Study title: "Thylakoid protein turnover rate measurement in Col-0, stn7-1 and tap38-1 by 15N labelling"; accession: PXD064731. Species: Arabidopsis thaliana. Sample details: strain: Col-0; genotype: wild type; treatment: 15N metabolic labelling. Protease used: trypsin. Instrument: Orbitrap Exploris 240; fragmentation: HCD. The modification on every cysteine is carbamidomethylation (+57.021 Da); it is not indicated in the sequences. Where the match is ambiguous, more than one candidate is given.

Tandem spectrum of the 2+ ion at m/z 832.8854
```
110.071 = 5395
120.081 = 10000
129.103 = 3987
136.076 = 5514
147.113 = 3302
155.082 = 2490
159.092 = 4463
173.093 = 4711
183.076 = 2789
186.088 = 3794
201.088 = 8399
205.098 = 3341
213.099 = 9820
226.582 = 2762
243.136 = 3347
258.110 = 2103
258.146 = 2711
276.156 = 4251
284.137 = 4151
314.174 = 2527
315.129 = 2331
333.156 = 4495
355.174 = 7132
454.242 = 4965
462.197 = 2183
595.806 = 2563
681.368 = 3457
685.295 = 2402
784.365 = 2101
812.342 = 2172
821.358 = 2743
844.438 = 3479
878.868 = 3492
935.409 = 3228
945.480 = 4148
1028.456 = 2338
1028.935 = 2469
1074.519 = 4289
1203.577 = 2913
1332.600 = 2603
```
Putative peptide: FGQEEETYNIVAAHG (99%)
Modifications: none; Chemical formula: C73H105N19O26; Precursor error: +5.1 ppm; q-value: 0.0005; Observed mass: 1663.756 Da; Termini: one end was not made by the enzyme; Stretches of unproven order: F1-G2, N9-I10, H14-G15
Explained peaks: {"immonium F": 120.081, "y(2)": 213.099, "y(4)": 355.174, "immonium Y": 136.076, "immonium H": 110.071, "y(5)": 454.242, "b(3)": 333.156, "y(10)": 1074.519, "y(3)": 284.137, "y(9)": 945.480, "int. GQ": 186.088, "y(8)": 844.438, "y(7)": 681.368, "b(2)": 205.098, "y(11)": 1203.577, "y(12)": 1332.600, "int. GQE": 315.129, "b(4)": 462.197, "int. QE": 258.110}